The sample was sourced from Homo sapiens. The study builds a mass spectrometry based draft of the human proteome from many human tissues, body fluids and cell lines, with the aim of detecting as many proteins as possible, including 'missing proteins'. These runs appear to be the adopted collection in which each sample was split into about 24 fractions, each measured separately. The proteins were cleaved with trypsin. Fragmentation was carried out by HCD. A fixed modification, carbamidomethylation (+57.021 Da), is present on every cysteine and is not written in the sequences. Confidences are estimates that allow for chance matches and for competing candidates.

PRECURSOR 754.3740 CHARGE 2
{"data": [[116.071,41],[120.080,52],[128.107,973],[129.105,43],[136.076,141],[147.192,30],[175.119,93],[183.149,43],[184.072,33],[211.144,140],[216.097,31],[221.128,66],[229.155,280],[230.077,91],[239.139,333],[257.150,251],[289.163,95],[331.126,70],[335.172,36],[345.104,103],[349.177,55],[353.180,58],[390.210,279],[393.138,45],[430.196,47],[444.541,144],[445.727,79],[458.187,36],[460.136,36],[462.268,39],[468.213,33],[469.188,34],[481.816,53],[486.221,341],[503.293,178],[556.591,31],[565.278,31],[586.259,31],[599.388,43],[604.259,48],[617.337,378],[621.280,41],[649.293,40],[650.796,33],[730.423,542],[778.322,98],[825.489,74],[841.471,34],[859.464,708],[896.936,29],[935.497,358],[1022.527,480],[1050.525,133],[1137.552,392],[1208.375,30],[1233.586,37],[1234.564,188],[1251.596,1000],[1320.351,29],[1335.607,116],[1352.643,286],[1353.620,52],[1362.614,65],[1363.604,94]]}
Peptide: (ac)-LTNDYELNITNR
ID confidence: 0.99
Not ruled out: none found
Elemental formula: C64H102N18O24
Mass error: +1.3 ppm
Protein's organism: Homo sapiens
Labelled peaks:
128.107 → a(1)
136.076 → imm Y
175.119 → y(1)
216.097 → internal TN
229.155 → a(2)
230.077 → internal ND
239.139 → b(2)-H2O
257.150 → b(2)
289.163 → y(2)
331.126 → internal TND
353.180 → b(3)-H2O
390.210 → y(3)
393.138 → internal NDY
468.213 → b(4)-H2O
469.188 → b(4)-NH3
486.221 → b(4)
503.293 → y(4)
617.337 → y(5)
730.423 → y(6)
778.322 → b(6)
859.464 → y(7)
1022.527 → y(8)
1137.552 → y(9)
1233.586 → y(10)-H2O
1234.564 → y(10)-NH3
1251.596 → y(10)
1335.607 → y(11)-NH3
1352.643 → y(11)